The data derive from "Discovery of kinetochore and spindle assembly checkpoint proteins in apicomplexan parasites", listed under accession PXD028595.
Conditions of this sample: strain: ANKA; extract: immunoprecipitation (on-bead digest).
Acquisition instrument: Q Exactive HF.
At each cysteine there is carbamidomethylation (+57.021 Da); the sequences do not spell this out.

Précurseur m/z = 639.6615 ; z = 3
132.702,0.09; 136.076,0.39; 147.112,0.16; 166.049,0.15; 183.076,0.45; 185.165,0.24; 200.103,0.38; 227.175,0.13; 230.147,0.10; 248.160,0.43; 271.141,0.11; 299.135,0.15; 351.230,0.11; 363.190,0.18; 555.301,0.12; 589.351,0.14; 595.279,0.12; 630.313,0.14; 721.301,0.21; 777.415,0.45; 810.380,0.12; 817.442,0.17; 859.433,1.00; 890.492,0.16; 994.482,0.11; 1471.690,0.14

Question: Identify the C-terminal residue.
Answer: K, lysine.

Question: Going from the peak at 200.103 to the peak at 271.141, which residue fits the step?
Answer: The spacing comes out at 71.038. That corresponds to alanine (A), residue mass 71.037.

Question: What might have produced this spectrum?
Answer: AQAQRPNCTLGMLLDTK [0.99]

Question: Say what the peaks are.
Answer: 147.112 y1, 183.076 b2-NH3, 200.103 b2, 227.175 internal LL, 230.147 y2-H2O, 248.160 y2, 271.141 b3, 363.190 y3, 555.301 b5, 589.351 y5, 777.415 y7, 859.433 y15^2, 890.492 y8

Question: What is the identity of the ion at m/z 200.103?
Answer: m/z: 200.103 | Ion: b2 | Description: the first 2 residues (AQ), charge 1+